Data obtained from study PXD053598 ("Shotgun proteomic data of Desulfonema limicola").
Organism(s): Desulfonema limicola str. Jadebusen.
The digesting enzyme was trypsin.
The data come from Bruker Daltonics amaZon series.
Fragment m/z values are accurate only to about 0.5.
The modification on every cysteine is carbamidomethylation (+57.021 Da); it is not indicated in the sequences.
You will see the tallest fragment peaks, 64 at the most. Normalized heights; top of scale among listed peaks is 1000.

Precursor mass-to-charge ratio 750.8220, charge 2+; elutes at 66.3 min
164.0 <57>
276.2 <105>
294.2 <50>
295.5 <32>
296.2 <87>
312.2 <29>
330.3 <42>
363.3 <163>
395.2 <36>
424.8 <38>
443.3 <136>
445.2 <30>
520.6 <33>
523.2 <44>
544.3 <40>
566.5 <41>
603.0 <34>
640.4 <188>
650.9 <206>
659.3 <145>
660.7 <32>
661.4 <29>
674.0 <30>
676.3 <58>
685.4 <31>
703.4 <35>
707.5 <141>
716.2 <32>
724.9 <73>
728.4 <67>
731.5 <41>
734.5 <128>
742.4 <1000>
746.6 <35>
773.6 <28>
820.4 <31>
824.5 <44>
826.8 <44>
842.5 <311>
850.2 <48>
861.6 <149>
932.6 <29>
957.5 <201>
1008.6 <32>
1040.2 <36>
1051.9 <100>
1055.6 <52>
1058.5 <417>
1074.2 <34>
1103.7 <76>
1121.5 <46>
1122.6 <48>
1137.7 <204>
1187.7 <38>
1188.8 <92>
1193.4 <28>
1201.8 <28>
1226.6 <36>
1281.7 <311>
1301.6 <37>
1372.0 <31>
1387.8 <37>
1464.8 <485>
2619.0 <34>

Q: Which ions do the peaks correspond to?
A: y2 = 276.2 | y3 = 363.3 | y5 = 640.4 | y7 = 842.5 | y9 = 1058.5 | y10 = 1187.7 | y11++ = 650.9 | y12 = 1387.8 | b4 = 443.3 | b5 = 544.3 | b6 = 659.3 | b7 = 746.6 | b8 = 861.6 | y7-H2O = 824.5 | y12-H2O++ = 685.4 | b3-H2O = 296.2 | b7-H2O = 728.4 | b10-NH3 = 1121.5 | y8 or b9-H2O = 957.5

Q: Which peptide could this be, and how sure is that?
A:
#1 ISLETDSDNYSTR: firm, 99%

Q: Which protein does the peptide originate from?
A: Transcription termination factor Rho (rho, A0A975BBW6), residues 145 to 157.

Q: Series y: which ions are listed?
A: y2, y3, y5, y7, y9, y10, y11 and y12.